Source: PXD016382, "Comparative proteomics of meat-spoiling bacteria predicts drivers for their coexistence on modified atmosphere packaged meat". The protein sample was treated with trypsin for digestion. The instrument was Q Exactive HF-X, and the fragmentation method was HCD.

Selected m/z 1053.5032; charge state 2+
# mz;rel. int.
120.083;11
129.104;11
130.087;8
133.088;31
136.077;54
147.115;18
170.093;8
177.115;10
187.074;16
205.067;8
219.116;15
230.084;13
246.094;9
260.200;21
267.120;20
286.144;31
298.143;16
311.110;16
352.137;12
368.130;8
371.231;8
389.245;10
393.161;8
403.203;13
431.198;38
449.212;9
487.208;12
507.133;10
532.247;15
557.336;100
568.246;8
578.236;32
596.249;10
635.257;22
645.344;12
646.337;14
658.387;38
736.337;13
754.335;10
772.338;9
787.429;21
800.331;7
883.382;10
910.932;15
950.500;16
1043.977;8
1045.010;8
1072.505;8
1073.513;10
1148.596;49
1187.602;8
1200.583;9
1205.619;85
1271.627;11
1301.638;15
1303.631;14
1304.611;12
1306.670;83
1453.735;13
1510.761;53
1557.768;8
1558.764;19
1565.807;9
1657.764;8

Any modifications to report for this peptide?
Yes, it has oxidation on M5.

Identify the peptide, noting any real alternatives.
EGVYM(+15.99)GFTGPTYETPAEIK 99%

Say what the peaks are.
120.083 [F immonium], 129.104 [y1-H2O], 130.087 [y1-NH3], 136.077 [Y immonium], 147.115 [y1], 187.074 [b2], 205.067 [int. M(+15.99)G], 260.200 [y2], 286.144 [b3], 298.143 [int. PAE], 311.110 [int. YM(+15.99)], 352.137 [int. M(+15.99)GF], 368.130 [int. YM(+15.99)G], 371.231 [y3-H2O], 389.245 [y3], 403.203 [int. FTGP], 431.198 [b4-H2O], 449.212 [b4], 532.247 [b5-CH4SO], 557.336 [y5], 578.236 [b5-H2O], 596.249 [b5], 635.257 [b6-H2O], 658.387 [y6], 736.337 [b7-CH4SO], 772.338 [a7], 787.429 [y7], 800.331 [b7], 883.382 [b8-H2O], 910.932 [y16 2+], 950.500 [y8], 1148.596 [y10], 1187.602 [y11-H2O], 1205.619 [y11], 1306.670 [y12], 1453.735 [y13], 1510.761 [y14]